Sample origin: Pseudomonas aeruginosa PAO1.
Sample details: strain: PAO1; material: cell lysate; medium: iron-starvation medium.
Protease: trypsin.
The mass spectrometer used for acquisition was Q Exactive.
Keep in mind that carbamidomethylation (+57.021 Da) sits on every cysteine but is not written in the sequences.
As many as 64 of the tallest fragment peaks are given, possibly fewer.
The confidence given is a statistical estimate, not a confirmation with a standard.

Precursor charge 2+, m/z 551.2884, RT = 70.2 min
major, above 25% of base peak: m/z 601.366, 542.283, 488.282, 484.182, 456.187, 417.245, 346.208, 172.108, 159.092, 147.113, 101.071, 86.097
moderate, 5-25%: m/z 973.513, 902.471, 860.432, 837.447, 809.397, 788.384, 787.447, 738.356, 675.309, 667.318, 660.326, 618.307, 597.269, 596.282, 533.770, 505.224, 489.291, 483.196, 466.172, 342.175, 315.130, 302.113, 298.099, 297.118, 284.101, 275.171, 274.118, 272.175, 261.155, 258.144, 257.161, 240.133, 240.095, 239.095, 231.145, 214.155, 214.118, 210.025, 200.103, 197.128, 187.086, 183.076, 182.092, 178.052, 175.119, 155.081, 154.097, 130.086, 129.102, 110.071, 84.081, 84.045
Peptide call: QADWIAAAQK, confident
Precursor mass error: +0.7 ppm; Cleavages seen: 9 of 9; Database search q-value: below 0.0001; Neutral mass: 1100.562 Da
Annotation: 488.282 -> y5, 542.283 -> parent-H2O^2, 159.092 -> Imm-W, 601.366 -> y6, 417.245 -> y4, 484.182 -> b4-NH3, 346.208 -> y3, 101.071 -> a1, 172.108 -> a2, 86.097 -> Imm-L/I, 147.113 -> y1, 200.103 -> b2, 902.471 -> y8, 297.118 -> b3-H2O, 258.144 -> y2-NH3, 84.045 -> Imm-Q-NH3, 129.102 -> y1-H2O, 275.171 -> y2, 302.113 -> internal DW, 787.447 -> y7, 182.092 -> b2-H2O, 183.076 -> b2-NH3, 738.356 -> b7-H2O, 667.318 -> b6-H2O, 130.086 -> y1-NH3, 483.196 -> b4-H2O, 809.397 -> b8-H2O, 257.161 -> y2-H2O, 596.282 -> b5-H2O, 84.081 -> Imm-K-NH3, 274.118 -> internal DW-CO, 315.130 -> b3, 342.175 -> internal AAAQ, 973.513 -> y9, 597.269 -> b5-NH3, 298.099 -> b3-NH3, 214.118 -> internal AAA